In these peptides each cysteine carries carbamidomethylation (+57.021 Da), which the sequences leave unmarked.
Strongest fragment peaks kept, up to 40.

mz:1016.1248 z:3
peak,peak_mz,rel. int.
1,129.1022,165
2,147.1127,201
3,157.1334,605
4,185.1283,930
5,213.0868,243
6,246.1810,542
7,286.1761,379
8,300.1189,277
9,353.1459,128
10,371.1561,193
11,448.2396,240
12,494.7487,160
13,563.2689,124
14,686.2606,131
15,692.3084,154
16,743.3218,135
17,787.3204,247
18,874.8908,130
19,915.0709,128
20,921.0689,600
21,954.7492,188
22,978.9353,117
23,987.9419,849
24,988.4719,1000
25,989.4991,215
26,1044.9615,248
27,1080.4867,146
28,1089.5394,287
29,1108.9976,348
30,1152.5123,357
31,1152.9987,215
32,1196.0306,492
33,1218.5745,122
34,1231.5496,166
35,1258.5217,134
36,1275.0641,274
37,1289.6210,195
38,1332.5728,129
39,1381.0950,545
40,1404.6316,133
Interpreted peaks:
y1	147.11
y2	246.18
y4	448.24
y5	563.27
y6	692.31
y9^2	494.75
y10	1089.54
y11	1218.57
y12	1289.62
y13	1404.63
y16^2	874.89
y18^2	987.94
y19^2	1044.96
y20^2	1080.49
y21^2	1109.00
y22^2	1152.51
y23^2	1196.03
y24^2	1231.55
y25^2	1275.06
y26^2	1332.57
y27^2	1381.10
y27^3	921.07
y28^3	954.75
b2	185.13
b3	286.18
y1-H2O	129.10
y18-H2O^2	978.94
a2	157.13
internal-PD	213.09
internal-PDS	300.12
internal-PDSA	371.16
internal-PESQED	686.26
Sequence: ALTPDSASSGANPESQEDAETPAKEDSDVK
Probability correct: 0.99
Other candidates: none close
Formula: C123H196N34O56
Theoretical neutral mass: 3045.3534 Da
Intensity explained: 81%
Backbone bonds with an ion: 22 of 29
Source protein: Pleckstrin homology domain-containing family O member 2 (Plekho2, Q8K124)
Species: Mus musculus
Observed mass: 3045.353 Da
Stretches of unproven order: A1-L2, P13-E14, S15-E17, P22-K24, S27-D28

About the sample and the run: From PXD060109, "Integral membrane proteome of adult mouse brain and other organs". Sample origin: Mus musculus. The sample: genotype: wild type; material: spleen; extract: integral membrane fraction (carbonate-extracted); time: adult. The digesting enzyme was trypsin.